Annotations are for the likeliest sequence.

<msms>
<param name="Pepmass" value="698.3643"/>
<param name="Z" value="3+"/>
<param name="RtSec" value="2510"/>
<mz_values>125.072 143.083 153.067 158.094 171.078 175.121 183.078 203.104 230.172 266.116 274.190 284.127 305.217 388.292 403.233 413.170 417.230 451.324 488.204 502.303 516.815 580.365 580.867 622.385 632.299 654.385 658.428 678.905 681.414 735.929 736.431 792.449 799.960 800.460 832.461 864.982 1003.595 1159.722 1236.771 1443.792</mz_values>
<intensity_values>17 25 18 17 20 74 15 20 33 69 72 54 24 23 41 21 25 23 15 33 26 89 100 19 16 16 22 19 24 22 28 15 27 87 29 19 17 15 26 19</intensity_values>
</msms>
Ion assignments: 158.09 [y1-NH3] | 175.12 [y1] | 183.08 [b2-H2O] | 274.19 [y2] | 284.13 [b3-H2O] | 305.22 [tag ion] | 403.23 [y3] | 413.17 [b4-H2O] | 488.20 [b5] | 502.30 [y4] | 580.37 [y7^2] | 580.87 [y7^2 M+1] | 658.43 [int PK[TMTpro]Q] | 1159.72 [y7]
Assignment: [Acetyl]-ASTEGANNM[Oxidation]PK[TMTpro]QVEVR, probability 90%
Molecular formula: C80[13C]7H146N24[15N]2O31S | Precursor mass error: +8.0 ppm | Explained intensity: 47% | Protein's organism: Mus musculus | Neutral mass: 2092.071 Da

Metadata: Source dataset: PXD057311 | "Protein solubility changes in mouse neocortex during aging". The biological source of the sample is Mus musculus. Sample conditions: run type: fraction series; material: neocortex; fraction: basic pH fraction 30. The peptides result from digestion with trypsin. The fragmentation method was HCD, and the measurements were made on Orbitrap Exploris 480.